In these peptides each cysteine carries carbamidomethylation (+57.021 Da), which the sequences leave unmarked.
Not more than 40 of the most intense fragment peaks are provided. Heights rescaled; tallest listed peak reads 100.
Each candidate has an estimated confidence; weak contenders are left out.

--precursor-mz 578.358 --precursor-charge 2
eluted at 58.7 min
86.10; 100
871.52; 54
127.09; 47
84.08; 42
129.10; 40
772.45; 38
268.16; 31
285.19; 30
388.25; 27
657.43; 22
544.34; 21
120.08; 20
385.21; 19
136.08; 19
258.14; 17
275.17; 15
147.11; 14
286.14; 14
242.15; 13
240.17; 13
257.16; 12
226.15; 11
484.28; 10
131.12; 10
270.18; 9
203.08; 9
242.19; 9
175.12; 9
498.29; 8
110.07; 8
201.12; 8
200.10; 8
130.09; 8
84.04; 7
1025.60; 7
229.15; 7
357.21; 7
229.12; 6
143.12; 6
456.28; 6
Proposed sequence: LK[Carbamyl]VDLGVLQK (highly likely)
Modifications: carbamylation on K2
Calculated mass: 1154.7023 Da
Share of listed intensity explained: 72%
Neutral mass: 1154.701 Da
Peak identities: immonium Q-17 = 84.04 | immonium K-17 = 84.08 | immonium L/I = 86.10 | y1-18 = 129.10 | y1-17 = 130.09 | y1 = 147.11 | int(DL-28) = 201.12 | int(DL) = 229.12 | int(LQ) = 242.15 | y2-18 = 257.16 | y2-17 = 258.14 | b2-17 = 268.16 | int(LGV) = 270.18 | y2 = 275.17 | b2 = 285.19 | int(DLG) = 286.14 | int(VDLG) = 385.21 | y3 = 388.25 | y5 = 544.34 | y6 = 657.43 | y7 = 772.45 | y8 = 871.52

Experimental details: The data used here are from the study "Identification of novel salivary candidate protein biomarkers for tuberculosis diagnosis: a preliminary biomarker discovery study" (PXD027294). Sample: Homo sapiens. Sample conditions: material: saliva. Protease used: trypsin. Fragmentation was carried out by HCD, with Q Exactive as the instrument.